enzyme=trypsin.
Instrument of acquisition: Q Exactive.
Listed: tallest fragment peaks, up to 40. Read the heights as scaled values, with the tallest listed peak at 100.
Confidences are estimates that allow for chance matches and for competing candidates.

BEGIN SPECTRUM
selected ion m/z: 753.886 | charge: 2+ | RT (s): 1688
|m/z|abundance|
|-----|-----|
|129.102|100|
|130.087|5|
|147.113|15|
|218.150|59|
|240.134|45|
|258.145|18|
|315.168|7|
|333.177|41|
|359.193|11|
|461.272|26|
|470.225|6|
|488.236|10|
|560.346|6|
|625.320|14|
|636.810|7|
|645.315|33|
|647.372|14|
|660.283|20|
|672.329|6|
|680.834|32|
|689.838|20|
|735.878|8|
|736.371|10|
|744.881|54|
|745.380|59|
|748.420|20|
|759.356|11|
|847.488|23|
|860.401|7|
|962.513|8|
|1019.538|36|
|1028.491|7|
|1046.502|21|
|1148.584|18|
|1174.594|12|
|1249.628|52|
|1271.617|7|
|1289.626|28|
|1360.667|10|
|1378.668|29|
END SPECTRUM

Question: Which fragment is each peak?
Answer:
147.113 → y1
218.150 → y2
333.177 → y3
461.272 → y4
560.346 → y5
647.372 → y6
748.420 → y7
847.488 → y8
962.513 → y9
1019.538 → y10
1148.584 → y11
1249.628 → y12
625.320 → y12++
1378.668 → y13
689.838 → y13++
258.145 → b2
359.193 → b3
488.236 → b4
660.283 → b6
759.356 → b7
860.401 → b8
1046.502 → b10
1174.594 → b11
1289.626 → b12
645.315 → b12++
1360.667 → b13
680.834 → b13++
129.102 → y1-H2O
130.087 → y1-NH3
315.168 → y3-H2O
240.134 → b2-H2O
470.225 → b4-H2O
1028.491 → b10-H2O
1271.617 → b12-H2O
744.881 → parent-H2O++
745.380 → parent-NH3++

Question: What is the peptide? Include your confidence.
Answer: KETEGDVTSVKDAK [confident, 99%]